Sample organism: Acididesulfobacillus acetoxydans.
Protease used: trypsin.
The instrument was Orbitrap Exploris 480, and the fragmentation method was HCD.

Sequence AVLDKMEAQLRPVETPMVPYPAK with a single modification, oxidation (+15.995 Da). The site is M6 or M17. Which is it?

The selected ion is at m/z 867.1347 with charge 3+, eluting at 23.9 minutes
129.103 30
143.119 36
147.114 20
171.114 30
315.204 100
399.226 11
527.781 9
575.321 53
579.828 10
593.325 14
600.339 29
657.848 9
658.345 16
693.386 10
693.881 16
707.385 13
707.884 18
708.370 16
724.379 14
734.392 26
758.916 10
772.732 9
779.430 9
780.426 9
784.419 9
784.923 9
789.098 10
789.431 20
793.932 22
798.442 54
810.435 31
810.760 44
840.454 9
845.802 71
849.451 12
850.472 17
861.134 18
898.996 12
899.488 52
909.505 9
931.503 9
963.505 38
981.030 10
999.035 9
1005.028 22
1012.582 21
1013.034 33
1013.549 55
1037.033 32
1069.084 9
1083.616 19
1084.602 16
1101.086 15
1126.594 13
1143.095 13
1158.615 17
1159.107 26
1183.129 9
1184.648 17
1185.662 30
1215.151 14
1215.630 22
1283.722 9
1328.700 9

Supporting ion data: b15++ at 849.451, y16++ at 898.996 and y12 at 1328.700. Fit: M6, not M17. So it is M6: AVLDKM[+15.9949]EAQLRPVETPMVPYPAK.

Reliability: high
Ions assigned: 129.103 y1-H2O, 143.119 a2, 147.114 y1, 171.114 b2, 315.204 y3, 399.226 b4, 575.321 y5, 734.392 y13-NH3++, 772.732 y20+++, 810.435 b8-CH4SO, 840.454 b15-H2O++, 845.802 p-CH4SO+++, 849.451 b15++, 861.134 p-H2O+++, 898.996 y16++, 963.505 b17++, 1013.034 b18++, 1037.033 y18++, 1069.084 y19-CH4SO++, 1101.086 y19++, 1143.095 b20++, 1215.151 y21++, 1328.700 y12
Probably co-isolated: LQNRPDGKYIEVTAITPTPLGEGK (3+), giving 600.339 y6, 724.379 b6, 798.442 y8, 899.488 y9, 1083.616 y11, 1283.722 y13